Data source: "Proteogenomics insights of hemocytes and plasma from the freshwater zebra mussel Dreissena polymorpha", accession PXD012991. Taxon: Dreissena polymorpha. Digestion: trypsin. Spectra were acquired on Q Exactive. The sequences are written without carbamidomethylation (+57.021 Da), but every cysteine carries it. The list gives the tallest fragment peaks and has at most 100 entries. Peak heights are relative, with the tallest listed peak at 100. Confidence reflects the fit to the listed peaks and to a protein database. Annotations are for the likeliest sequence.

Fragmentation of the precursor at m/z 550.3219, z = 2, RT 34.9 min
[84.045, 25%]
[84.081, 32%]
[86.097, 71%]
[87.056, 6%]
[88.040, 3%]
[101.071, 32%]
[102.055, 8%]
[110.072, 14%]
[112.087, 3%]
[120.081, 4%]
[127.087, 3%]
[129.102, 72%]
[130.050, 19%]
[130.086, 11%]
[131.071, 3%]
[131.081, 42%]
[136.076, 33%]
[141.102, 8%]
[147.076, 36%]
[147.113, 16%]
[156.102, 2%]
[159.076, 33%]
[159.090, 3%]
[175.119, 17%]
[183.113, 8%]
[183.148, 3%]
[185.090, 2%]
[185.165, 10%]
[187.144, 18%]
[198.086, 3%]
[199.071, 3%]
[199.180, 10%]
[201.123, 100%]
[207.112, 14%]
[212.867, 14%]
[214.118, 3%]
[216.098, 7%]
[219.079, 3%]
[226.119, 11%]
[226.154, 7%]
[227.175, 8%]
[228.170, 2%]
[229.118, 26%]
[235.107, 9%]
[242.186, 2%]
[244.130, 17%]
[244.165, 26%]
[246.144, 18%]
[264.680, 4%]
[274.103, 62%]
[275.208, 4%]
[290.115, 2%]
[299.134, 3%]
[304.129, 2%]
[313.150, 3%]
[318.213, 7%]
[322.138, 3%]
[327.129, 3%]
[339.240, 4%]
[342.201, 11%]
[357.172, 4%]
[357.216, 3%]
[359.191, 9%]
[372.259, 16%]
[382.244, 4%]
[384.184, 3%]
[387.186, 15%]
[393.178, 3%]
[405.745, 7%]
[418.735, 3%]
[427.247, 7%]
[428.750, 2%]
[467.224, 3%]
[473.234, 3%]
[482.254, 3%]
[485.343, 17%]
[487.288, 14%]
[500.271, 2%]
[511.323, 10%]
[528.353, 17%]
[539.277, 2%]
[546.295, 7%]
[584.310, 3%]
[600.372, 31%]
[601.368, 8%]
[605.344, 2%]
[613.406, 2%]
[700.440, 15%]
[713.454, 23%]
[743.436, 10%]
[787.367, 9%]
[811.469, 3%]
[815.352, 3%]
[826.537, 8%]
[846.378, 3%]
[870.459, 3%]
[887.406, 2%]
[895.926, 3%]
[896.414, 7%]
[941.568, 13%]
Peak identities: 84.081 (imm K-NH3), 86.097 (imm L/I), 88.040 (imm D), 129.102 (y1-H2O+), 130.086 (y1-NH3+), 131.081 (a2+), 147.113 (y1+), 159.076 (b2+), 226.154 (y2-H2O+), 244.165 (y2+), 274.103 (b3+), 342.201 (int(DLL)), 359.191 (a4+), 372.259 (y3+), 387.186 (b4+), 487.288 (y4+), 500.271 (b5+), 600.372 (y5+), 713.454 (y6+), 826.537 (y7+), 941.568 (y8+)
Best hit: SADLLIDKPK, 99%
Elemental formula: C49H86N12O16; Theoretical neutral mass: 1098.6285 Da; Mass error: +0.7 ppm; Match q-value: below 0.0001; Precursor neutral mass: 1098.629 Da; Residues whose order the peaks leave open: S1-A2